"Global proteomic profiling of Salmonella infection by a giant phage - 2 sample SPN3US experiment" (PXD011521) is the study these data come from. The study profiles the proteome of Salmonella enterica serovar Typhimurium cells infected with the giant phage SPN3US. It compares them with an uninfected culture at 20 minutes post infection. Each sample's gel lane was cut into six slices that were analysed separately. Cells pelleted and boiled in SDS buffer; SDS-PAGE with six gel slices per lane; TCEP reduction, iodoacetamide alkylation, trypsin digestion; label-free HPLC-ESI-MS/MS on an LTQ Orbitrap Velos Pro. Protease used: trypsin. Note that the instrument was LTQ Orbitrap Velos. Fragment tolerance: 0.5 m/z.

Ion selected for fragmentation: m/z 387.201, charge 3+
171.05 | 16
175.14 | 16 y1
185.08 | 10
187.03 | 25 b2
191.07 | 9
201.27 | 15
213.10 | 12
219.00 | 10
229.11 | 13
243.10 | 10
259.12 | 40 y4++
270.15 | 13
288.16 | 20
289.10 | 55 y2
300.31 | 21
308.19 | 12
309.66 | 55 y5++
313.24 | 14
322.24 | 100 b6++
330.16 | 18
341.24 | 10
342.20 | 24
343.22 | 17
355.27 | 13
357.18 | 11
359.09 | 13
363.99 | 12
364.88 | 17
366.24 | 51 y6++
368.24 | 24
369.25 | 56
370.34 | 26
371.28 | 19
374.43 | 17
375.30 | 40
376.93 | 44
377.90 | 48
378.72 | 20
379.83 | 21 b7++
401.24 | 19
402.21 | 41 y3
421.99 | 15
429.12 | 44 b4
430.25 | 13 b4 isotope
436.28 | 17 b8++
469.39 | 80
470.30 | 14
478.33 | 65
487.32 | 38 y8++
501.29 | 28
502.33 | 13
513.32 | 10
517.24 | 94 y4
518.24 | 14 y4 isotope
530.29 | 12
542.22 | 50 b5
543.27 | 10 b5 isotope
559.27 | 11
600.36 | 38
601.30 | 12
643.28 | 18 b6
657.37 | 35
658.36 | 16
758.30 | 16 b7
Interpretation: GELEITDINR
Estimated confidence: high, 99%
Mods: none | Monoisotopic mass: 1158.5881 Da | Explained intensity: 43% | Observed mass: 1158.581 Da | Order not shown by the fragments: G1-E2, L3-E4